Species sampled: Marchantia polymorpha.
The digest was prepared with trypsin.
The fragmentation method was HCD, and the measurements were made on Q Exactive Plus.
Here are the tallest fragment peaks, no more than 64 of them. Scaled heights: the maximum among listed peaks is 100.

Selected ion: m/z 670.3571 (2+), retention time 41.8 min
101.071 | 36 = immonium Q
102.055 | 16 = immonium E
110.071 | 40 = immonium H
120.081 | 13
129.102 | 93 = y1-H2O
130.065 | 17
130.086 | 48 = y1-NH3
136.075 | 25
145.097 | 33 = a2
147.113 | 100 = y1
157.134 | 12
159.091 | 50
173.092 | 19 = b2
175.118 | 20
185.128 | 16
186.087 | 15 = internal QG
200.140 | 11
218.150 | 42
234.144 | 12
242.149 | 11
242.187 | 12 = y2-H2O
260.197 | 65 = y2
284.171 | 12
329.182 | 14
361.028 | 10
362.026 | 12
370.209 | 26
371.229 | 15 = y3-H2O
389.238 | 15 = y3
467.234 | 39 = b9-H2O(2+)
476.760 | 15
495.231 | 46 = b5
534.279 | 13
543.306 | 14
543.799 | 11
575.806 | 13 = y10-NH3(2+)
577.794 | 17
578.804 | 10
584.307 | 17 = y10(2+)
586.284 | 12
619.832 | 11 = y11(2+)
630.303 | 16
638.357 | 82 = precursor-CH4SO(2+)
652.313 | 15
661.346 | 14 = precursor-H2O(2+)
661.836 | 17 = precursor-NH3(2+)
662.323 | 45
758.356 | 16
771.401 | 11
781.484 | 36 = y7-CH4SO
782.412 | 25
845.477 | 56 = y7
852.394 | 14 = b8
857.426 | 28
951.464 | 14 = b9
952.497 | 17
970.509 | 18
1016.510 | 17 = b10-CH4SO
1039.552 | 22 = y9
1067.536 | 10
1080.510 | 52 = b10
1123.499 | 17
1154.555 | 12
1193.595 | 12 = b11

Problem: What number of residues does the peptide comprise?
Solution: It contains 12 residues.

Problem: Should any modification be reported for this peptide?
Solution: Yes, it carries oxidation on M7.

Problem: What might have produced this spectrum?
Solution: TAQGHPM(ox)LVELK - 99%

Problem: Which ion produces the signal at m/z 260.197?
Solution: For m/z 260.197, the assignment is y2: the last 2 residues (LK), charge 1+.

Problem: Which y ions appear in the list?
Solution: y1, y2, y3, y7, y9, y10 and y11.

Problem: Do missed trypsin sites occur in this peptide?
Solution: The peptide contains none.